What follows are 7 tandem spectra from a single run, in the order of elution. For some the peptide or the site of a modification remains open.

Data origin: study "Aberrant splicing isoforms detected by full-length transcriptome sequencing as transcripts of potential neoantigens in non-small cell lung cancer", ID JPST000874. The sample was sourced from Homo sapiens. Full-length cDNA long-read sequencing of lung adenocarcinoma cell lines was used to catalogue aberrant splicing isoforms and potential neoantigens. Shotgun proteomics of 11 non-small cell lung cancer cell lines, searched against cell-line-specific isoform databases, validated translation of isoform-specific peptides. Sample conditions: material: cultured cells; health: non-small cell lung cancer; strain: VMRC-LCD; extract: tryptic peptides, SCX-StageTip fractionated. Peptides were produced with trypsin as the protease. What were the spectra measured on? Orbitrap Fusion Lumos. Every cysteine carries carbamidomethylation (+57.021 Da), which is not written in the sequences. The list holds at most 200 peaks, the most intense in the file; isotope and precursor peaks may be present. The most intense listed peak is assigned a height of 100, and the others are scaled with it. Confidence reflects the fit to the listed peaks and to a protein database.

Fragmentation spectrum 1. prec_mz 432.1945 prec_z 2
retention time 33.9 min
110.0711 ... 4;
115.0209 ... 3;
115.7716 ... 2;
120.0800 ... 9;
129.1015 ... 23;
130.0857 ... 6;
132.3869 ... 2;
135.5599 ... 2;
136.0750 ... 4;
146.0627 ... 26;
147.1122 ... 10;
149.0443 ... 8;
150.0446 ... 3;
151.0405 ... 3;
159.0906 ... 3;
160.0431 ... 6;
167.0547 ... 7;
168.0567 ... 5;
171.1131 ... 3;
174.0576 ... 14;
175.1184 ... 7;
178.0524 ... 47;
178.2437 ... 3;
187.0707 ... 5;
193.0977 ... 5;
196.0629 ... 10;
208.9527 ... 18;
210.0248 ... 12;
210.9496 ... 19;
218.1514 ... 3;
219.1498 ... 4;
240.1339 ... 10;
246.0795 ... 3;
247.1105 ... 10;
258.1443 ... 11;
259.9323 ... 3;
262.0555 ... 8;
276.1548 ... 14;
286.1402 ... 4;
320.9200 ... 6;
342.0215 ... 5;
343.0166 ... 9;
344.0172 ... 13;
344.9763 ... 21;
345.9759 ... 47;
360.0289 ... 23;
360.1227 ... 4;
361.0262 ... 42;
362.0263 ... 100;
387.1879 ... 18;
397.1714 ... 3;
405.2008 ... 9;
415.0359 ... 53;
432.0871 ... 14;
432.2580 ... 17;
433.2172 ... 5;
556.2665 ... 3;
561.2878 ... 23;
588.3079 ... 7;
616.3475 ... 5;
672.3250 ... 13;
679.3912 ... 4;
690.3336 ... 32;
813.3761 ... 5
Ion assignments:
* 129.1015 = y(1)-H2O
* 130.0857 = y(1)-NH3
* 146.0627 = a(1)
* 147.1122 = y(1)
* 174.0576 = b(1)
* 258.1443 = y(2)-H2O
* 276.1548 = y(2)
* 286.1402 = internal-EGV
* 360.1227 = b(3)
* 387.1879 = y(3)-H2O
* 405.2008 = y(3)
* 561.2878 = y(5)
* 672.3250 = y(6)-H2O
* 690.3336 = y(6)
Rank 1: (ac)-MEGVEEK
Match confidence: near certain, 99%
Modified residues: acetylation on the N-terminus | Calculated mass: 862.3742 Da | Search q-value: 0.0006 | Measured neutral mass: 862.374 Da

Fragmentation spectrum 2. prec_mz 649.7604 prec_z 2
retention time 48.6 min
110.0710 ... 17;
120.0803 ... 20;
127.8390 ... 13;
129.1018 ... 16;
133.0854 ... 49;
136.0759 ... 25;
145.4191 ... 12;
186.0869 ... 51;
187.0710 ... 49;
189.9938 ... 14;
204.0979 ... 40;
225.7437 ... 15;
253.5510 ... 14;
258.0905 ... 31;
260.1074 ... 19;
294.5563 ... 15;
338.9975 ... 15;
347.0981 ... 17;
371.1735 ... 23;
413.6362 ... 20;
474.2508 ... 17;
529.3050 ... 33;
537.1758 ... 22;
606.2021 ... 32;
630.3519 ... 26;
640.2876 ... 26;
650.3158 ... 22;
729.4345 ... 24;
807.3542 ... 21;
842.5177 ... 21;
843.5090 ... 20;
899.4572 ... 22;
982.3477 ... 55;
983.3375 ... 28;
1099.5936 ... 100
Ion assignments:
* 120.0803 = immonium F
* 186.0869 = y(2)-H2O
* 187.0710 = y(2)-NH3
* 204.0979 = y(2)
* 260.1074 = b(2)
* 537.1758 = internal-CFND
* 606.2021 = b(5)
* 982.3477 = b(8)
Rank 1: VCDACFNDLQG
Match confidence: very likely, 90%
Modified residues: only the fixed ones | Calculated mass: 1297.5067 Da | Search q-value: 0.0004 | Measured neutral mass: 1297.506 Da

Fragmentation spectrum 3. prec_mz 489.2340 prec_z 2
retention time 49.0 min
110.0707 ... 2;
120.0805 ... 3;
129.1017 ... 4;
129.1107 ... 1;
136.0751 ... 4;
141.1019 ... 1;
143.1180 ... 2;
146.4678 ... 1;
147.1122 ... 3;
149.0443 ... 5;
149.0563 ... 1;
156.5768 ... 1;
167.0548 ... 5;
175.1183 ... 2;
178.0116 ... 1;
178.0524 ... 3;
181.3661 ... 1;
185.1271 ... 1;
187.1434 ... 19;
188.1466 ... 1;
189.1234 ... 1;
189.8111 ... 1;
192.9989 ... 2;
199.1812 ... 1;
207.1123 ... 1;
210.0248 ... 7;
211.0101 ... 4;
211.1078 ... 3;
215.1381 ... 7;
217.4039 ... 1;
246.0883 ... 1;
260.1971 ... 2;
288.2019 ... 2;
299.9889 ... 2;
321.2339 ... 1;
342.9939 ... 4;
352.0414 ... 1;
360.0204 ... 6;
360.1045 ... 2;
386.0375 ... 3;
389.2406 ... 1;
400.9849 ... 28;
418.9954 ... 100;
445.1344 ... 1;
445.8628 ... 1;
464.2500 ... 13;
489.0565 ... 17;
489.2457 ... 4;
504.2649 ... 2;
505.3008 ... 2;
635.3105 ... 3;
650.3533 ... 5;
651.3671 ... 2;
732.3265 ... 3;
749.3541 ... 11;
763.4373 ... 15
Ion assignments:
* 129.1017 = y(1)-H2O
* 147.1122 = y(1)
* 211.1078 = b(2)-H2O
* 260.1971 = y(2)
* 389.2406 = y(3)
* 504.2649 = y(4)
* 635.3105 = y(5)
* 732.3265 = y(6)-NH3
* 749.3541 = y(6)
Rank 1: (ac)-SVNMDELK
Match confidence: very likely, 90%
Modified residues: acetylation on the N-terminus | Calculated mass: 976.4535 Da | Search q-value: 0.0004 | Measured neutral mass: 976.453 Da

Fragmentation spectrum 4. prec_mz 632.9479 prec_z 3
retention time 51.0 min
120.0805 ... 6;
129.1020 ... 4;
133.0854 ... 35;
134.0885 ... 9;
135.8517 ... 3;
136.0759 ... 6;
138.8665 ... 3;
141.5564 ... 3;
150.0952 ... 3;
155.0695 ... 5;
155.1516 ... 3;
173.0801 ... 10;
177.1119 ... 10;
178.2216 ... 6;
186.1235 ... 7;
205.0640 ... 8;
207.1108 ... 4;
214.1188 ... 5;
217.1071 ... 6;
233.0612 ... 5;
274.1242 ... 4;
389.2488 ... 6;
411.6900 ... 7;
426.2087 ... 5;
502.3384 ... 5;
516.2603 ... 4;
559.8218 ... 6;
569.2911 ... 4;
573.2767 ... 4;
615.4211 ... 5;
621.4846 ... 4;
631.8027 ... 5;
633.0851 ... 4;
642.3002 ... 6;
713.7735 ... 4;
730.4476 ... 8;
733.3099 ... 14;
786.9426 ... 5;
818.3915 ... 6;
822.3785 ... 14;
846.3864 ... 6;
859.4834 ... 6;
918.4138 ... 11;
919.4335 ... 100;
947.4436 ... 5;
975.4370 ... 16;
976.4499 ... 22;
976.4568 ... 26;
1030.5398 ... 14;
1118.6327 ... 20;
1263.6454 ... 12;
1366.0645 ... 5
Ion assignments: -
Rank 1: no confident match
Measured neutral mass: 1895.822 Da

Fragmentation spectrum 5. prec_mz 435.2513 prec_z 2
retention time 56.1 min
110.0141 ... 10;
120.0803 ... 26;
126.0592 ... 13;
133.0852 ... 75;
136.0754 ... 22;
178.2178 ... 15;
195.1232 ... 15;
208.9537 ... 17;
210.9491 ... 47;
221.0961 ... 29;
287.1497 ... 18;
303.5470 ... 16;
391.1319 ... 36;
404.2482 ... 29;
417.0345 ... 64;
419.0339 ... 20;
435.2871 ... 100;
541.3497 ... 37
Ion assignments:
* 541.3497 = y(4)
Rank 1: SPSGLRPR
Match confidence: toss-up, 60%
Measured neutral mass: 868.488 Da

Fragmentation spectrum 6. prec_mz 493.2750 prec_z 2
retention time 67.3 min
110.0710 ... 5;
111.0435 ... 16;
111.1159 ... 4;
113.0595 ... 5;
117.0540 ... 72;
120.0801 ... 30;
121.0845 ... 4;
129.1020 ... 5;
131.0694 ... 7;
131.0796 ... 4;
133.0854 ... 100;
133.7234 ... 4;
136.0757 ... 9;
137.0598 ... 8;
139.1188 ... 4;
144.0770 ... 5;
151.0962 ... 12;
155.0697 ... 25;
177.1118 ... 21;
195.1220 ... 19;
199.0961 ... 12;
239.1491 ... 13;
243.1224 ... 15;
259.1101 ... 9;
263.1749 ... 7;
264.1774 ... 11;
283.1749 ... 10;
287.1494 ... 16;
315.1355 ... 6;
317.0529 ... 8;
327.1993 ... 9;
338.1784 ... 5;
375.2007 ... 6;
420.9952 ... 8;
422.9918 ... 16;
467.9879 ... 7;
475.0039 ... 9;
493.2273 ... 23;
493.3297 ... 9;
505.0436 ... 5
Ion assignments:
* 129.1020 = y(1)-H2O
* 283.1749 = b(3)
* 375.2007 = y(3)
Rank 1: KPGQTVNNK
Match confidence: very likely, 90%
Modified residues: none | Calculated mass: 984.5352 Da | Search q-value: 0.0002 | Measured neutral mass: 984.535 Da

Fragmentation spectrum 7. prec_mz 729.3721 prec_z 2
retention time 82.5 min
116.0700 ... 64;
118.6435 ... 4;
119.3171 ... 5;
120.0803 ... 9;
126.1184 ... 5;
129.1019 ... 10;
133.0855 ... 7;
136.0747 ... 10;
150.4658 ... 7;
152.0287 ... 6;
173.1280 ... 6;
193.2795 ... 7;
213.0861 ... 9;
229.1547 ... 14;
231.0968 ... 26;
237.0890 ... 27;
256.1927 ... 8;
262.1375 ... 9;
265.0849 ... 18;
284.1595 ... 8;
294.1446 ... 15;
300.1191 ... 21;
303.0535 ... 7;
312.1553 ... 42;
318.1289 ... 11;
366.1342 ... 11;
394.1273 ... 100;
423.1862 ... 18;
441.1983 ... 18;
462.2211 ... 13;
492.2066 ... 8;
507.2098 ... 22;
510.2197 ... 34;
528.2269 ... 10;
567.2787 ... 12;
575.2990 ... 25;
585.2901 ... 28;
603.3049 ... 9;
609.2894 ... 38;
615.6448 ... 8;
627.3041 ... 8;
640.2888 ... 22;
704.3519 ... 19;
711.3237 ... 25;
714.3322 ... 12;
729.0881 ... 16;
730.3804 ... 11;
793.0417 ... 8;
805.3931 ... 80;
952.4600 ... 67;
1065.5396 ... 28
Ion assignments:
* 116.0700 = y(1)
* 229.1547 = y(2)
* 284.1595 = a(3)
* 294.1446 = b(3)-H2O
* 300.1191 = internal-TES-H2O
* 312.1553 = b(3)
* 318.1289 = internal-TES
* 423.1862 = b(4)-H2O
* 441.1983 = b(4)
* 510.2197 = b(5)-H2O
* 528.2269 = b(5)
* 609.2894 = b(6)-H2O
* 627.3041 = b(6)
* 714.3322 = b(7)
Rank 1: (pyro)-QVTESVSDSITVLP
Match confidence: near certain, 99%
Modified residues: cyclisation to pyroglutamate on the N-terminus | Calculated mass: 1456.7297 Da | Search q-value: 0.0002 | Measured neutral mass: 1456.730 Da